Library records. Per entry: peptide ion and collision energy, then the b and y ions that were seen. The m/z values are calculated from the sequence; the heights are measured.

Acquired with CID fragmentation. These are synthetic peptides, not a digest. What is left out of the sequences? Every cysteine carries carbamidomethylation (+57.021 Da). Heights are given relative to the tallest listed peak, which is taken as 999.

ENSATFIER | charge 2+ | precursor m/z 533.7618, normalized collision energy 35
175.1190 119 y1
244.0928 80 b2
282.6606 1 y4^2
304.1616 648 y2
331.1248 25 b3
333.1845 5 y5^2
402.1619 37 b4
412.2191 33 y7^2
417.2456 677 y3
469.2405 29 y8^2
503.2096 36 b5
564.3140 999 y4
650.2780 23 b6
665.3617 812 y5
736.3988 168 y6
763.3621 18 b7
823.4308 270 y7
892.4047 15 b8

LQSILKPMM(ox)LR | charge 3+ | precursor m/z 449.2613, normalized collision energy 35
175.1190 2 y1
218.1228 1 y3^2
242.1499 139 b2
288.2030 2 y2
329.1819 12 b3
332.1695 24 y5^2
342.2262 2 b6^2
390.7525 1 b7^2
396.2169 13 y6^2
435.2384 5 y3
442.2660 7 b4
452.7590 2 y7^2
456.2728 1 b8^2
509.3010 47 y8^2
529.7905 2 b9^2
552.8170 999 y9^2
555.3501 12 b5
566.2789 3 y4
586.3325 2 b10^2
616.8463 39 y10^2
663.3317 29 y5
683.4450 2 b6
791.4266 1 y6
904.5107 1 y7
911.5383 1 b8
1058.5737 1 b9

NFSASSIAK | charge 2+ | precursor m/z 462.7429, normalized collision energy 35
147.1128 18 y1
218.1499 31 y2
253.1527 1 y5^2
262.1186 382 b2
331.2340 206 y3
332.1872 17 y7^2
349.1506 49 b3
405.7214 42 y8^2
418.2660 21 y4
420.1878 11 b4
505.2980 59 y5
507.2198 8 b5
576.3351 152 y6
594.2518 1 b6
663.3672 999 y7
707.3359 5 b7
778.3730 37 b8
810.4356 8 y8

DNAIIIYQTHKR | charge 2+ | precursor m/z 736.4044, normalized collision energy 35
230.0771 145 b2
301.1143 387 b3
303.2139 45 y2
414.1983 279 b4
416.7249 26 y6^2
440.2728 92 y3
473.2669 54 y7^2
527.2824 179 b5
529.8089 211 y8^2
541.3205 187 y4
585.3011 2 b10^2
586.3510 168 y9^2
621.8695 179 y10^2
640.3665 77 b6
649.3486 6 b11^2
669.3791 284 y5
678.8909 489 y11^2
803.4298 26 b7
832.4424 848 y6
931.4883 10 b8
945.5265 999 y7
1032.5360 26 b9
1058.6106 948 y8
1169.5950 25 b10
1171.6946 81 y9
1242.7317 16 y10
1297.6899 145 b11

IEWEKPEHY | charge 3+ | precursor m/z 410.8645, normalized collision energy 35
160.0737 1 y2^2
182.0812 21 y1
243.1339 129 b2
273.1214 10 y4^2
319.1401 4 y2
337.1689 7 y5^2
343.6790 3 b5^2
392.2054 3 b6^2
401.6901 38 y6^2
429.2133 6 b3
448.1827 1 y3
456.7267 1 b7^2
494.7298 999 y7^2
525.2562 30 b8^2
545.2354 21 y4
558.2559 10 b4
559.2511 176 y8^2
673.3304 14 y5
686.3508 1 b5
783.4036 1 b6
802.3730 3 y6
912.4462 1 b7

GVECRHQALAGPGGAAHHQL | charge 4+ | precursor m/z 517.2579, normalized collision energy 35
157.0972 21 b2
178.7643 5 y4^3
199.1133 15 y3^2
202.4433 11 y5^3
226.1224 14 y6^3
245.1295 18 y7^3
247.1150 13 b6^3
260.1605 45 y2
264.1367 6 y8^3
267.6428 34 y4^2
286.1397 19 b3
289.8012 22 b7^3
296.4876 20 y9^3
301.6394 8 b5^2
303.1613 114 y5^2
313.4802 21 b8^3
315.4948 19 y10^3
338.6799 57 y6^2
339.1738 28 y11^3
351.1749 8 b9^3
367.1906 66 y7^2
370.1689 86 b6^2
374.8539 23 b10^3
397.2194 85 y3
400.5475 67 y13^3
426.2120 46 b12^3
434.1982 354 b7^2
443.2337 75 y14^3
444.2278 150 y9^2
445.2192 244 b13^3
446.1704 85 b4
464.2263 270 b14^3
469.7167 310 b8^2
472.7385 309 y10^2
487.9054 999 b15^3
508.2570 536 y11^2
526.2587 64 b9^2
534.2783 245 y4
540.9537 37 y16^3
557.2707 82 b17^3
561.7773 195 b10^2
564.7991 140 y12^2
590.2880 356 b11^2
594.2972 207 y17^3
600.3176 187 y13^2
602.9570 558 b18^3
605.3154 162 y5
637.3115 347 y18^3
638.8144 45 b12^2
645.6432 163 b19^3
664.3469 47 y14^2
667.3251 97 b13^2
670.3343 25 y19^3
676.3525 100 y6
695.8359 785 b14^2
731.3544 587 b15^2
733.3740 58 y7
739.3304 106 b6
766.8730 137 b16^2
790.3954 72 y8
810.9269 10 y16^2
835.4024 213 b17^2
867.3890 18 b7
887.4482 36 y9
903.9319 13 b18^2
938.4261 9 b8
944.4697 23 y10
955.4636 1 y18^2
967.9612 1 b19^2
1015.5068 11 y11
1051.5101 4 b9
1122.5472 5 b10
1128.5908 2 y12
1532.7386 1 b16

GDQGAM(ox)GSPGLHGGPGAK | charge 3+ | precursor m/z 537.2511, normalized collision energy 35
173.0557 16 b2
215.1264 1 y5^2
218.1499 1 y2
275.1714 1 y3
301.1143 89 b3
312.1666 12 y7^2
358.1357 33 b4
372.2242 2 y4
397.2194 5 y9^2
429.1729 37 b5
429.2456 37 y5
445.7458 106 y10^2
486.2671 20 y6
489.2618 45 y11^2
517.7725 200 y12^2
562.7431 10 b12^2
576.2083 17 b6
591.2538 261 b13^2
591.2902 261 y13^2
619.7646 1 b14^2
623.3260 56 y7
626.8088 155 y14^2
633.2297 4 b7
655.3195 999 y15^2
668.2910 1 b15^2
696.8017 1 b16^2
719.3488 60 y16^2
720.2617 8 b8
732.3203 9 b17^2
736.4100 2 y8
793.4315 2 y9
817.3145 1 b9
874.3359 3 b10
890.4843 29 y10
977.5163 4 y11
987.4200 2 b11
1034.5377 3 y12
1181.5731 1 y13

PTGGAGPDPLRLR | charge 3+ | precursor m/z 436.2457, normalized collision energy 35
175.1190 6 y1
199.1077 67 b2
222.6557 1 y3^2
256.1292 3 b3
279.1977 1 y4^2
288.2030 3 y2
313.1506 8 b4
327.7241 812 y5^2
384.1878 17 b5
385.2376 7 y6^2
441.2092 5 b6
444.3041 1 y3
462.2747 66 y8^2
497.7932 32 y9^2
510.2671 2 b11^2
526.3040 54 y10^2
538.2620 8 b7
554.8147 999 y11^2
557.3882 7 y4
566.8091 8 b12^2
605.3386 531 y12^2
653.2889 175 b8
654.4410 95 y5
769.4679 1 y6
863.4258 1 b10
866.5207 1 y7

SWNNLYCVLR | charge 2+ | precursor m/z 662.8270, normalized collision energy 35
274.1186 185 b2
288.2030 120 y2
355.6863 3 y5^2
387.2714 115 y3
388.1616 44 b3
412.2284 4 y6^2
469.2498 11 y7^2
502.2045 86 b4
526.2713 90 y8^2
547.3021 516 y4
615.2885 432 b5
619.3110 116 y9^2
710.3654 999 y5
778.3519 131 b6
823.4495 195 y6
937.4924 241 y7
938.3825 120 b7
1037.4509 65 b8
1051.5353 526 y8
1150.5350 121 b9

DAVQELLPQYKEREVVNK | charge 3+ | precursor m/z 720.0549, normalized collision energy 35
230.1499 11 y4^2
261.1557 35 y2
286.1397 37 b3
360.2242 25 y3
372.7218 30 y6^2
414.1983 28 b4
437.2431 13 y7^2
459.2926 25 y4
501.2906 43 y8^2
543.2409 56 b5
582.8222 49 y9^2
588.3351 66 y5
643.3430 118 b11^2
646.8515 170 y10^2
656.3250 221 b6
695.3779 796 y11^2
707.8643 208 b12^2
744.4363 47 y6
751.9199 305 y12^2
769.4091 124 b7
785.9149 39 b13^2
808.4620 592 y13^2
850.4361 67 b14^2
866.4618 23 b8
872.9832 999 y14^2
873.4789 999 y7
899.9703 55 b15^2
937.0125 528 y15^2
949.5045 97 b16^2
986.5468 125 y16^2
994.5204 23 b9
1001.5738 21 y8
1006.5260 204 b17^2
1157.5837 9 b10
1164.6372 10 y9
1285.6787 2 b11
1292.6957 40 y10
1389.7485 11 y11
1414.7213 6 b12

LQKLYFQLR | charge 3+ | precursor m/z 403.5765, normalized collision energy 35
144.6051 1 y2^2
175.1190 50 y1
208.6344 45 y3^2
242.1499 192 b2
242.1681 192 b4^2
282.1686 135 y4^2
288.2030 195 y2
323.6998 72 b5^2
363.7003 48 y5^2
370.2449 24 b3
397.2340 9 b6^2
416.2616 369 y3
420.2423 13 y6^2
461.2633 32 b7^2
483.3289 50 b4
484.2898 999 y7^2
548.3191 665 y8^2
563.3300 254 y4
646.3923 56 b5
726.3933 63 y5
793.4607 12 b6
839.4774 62 y6
921.5193 2 b7
967.5724 1 y7

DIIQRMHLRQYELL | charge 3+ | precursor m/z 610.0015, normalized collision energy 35
229.1183 26 b2
245.1860 38 y2
342.2024 9 b3
374.2286 2 y3
379.2049 2 b6^2
411.2294 3 y6^2
447.7343 24 b7^2
470.2609 5 b4
504.2764 25 b8^2
536.3009 44 y8^2
537.2919 25 y4
582.3270 71 b9^2
601.8212 33 y9^2
626.3621 9 b5
646.3562 20 b10^2
665.3505 5 y5
679.8717 28 y10^2
727.8879 85 b11^2
743.9010 96 y11^2
757.4025 17 b6
792.4092 944 b12^2
800.4431 270 y12^2
821.4516 31 y6
848.9512 999 b13^2
894.4614 4 b7
934.5356 22 y7
1007.5455 2 b8
1071.5946 4 y8
1163.6466 1 b9
1202.6350 1 y9

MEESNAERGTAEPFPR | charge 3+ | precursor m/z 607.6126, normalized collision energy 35
175.1190 4 y1
210.1237 1 y3^2
258.6501 58 y4^2
261.0904 113 b2
272.1717 25 y2
323.1714 10 y5^2
390.1329 51 b3
409.2138 8 y7^2
419.2401 9 y3
474.1980 38 b8^2
477.1650 14 b4
502.7087 23 b9^2
515.7751 53 y9^2
516.2929 385 y4
553.2325 95 b10^2
580.2964 166 y10^2
588.7511 368 b11^2
591.2079 44 b5
615.8149 74 y11^2
645.3355 164 y5
653.2724 298 b12^2
662.2450 9 b6
672.8364 109 y12^2
701.7988 10 b13^2
716.3524 396 y13^2
716.3726 396 y6
775.3330 17 b14^2
780.8737 999 y14^2
791.2876 14 b7
817.4203 11 y7
823.8594 4 b15^2
845.3950 363 y15^2
874.4418 26 y8
947.3887 13 b8
1004.4102 8 b9
1030.5428 1 y9
1105.4579 8 b10
1159.5854 5 y10
1176.4950 15 b11
1305.5376 15 b12

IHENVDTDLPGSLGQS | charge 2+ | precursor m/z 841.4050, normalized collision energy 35
234.1084 1 y2
251.1503 3 b2
291.1299 8 y3
380.1928 6 b3
404.2140 17 y4
491.2460 8 y5
494.2358 4 b4
519.2485 1 b9^2
548.2675 12 y6
567.7749 1 b10^2
593.3042 46 b5
596.2856 1 b11^2
639.8017 9 b12^2
645.3203 857 y7
696.3437 23 b13^2
708.3311 42 b6
724.8544 13 b14^2
758.4043 91 y8
788.8837 225 b15^2
809.3788 33 b7
873.4312 16 y9
924.4058 120 b8
974.4789 27 y10
1037.4899 999 b9
1089.5059 33 y11
1134.5426 32 b10
1188.5742 4 y12
1191.5641 23 b11
1278.5961 54 b12
1302.6172 2 y13
1391.6802 101 b13
1431.6598 4 y14
1448.7015 34 b14
1576.7601 1 b15